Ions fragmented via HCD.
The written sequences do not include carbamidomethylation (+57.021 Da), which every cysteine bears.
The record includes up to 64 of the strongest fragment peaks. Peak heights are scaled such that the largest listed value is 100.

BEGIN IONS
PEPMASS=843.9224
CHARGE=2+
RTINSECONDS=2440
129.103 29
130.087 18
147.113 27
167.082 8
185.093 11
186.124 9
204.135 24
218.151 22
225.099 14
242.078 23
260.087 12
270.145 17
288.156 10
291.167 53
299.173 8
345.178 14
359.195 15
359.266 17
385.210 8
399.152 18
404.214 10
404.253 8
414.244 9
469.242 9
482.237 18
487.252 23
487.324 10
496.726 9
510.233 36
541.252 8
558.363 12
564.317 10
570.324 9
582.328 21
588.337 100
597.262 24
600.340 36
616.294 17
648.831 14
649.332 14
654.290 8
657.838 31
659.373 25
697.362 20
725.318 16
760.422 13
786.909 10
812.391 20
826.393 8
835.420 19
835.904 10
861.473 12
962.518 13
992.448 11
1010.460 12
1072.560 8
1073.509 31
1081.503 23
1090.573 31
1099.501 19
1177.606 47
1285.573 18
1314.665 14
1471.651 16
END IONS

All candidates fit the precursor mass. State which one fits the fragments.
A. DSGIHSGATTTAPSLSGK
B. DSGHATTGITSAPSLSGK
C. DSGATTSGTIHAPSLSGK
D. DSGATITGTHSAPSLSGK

A
b and y ions matched: 19 for A, 8 for B, 8 for C and 8 for D.

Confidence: almost certain
Peak assignments: 129.103: y1-H2O, 130.087: y1-NH3, 147.113: y1, 167.082: int. PS-H2O, 185.093: int. PS, 186.124: y2-H2O, 204.135: y2, 225.099: int. HS, 242.078: b3-H2O, 260.087: b3, 270.145: int. TAP, 288.156: int. SLS, 291.167: y3, 345.178: int. SLSG, 385.210: int. PSLS, 404.253: y4, 482.237: a5, 510.233: b5, 541.252: b12-H2O²⁺, 570.324: y6-H2O, 588.337: y6, 597.262: b6, 648.831: y14-H2O²⁺, 649.332: y14-NH3²⁺, 654.290: b7, 657.838: y14²⁺, 659.373: y7, 725.318: b8, 760.422: y8, 861.473: y9, 962.518: y10, 1010.460: b11-H2O, 1072.560: y12-H2O, 1081.503: b12-H2O, 1090.573: y12, 1099.501: b12, 1177.606: y13, 1314.665: y14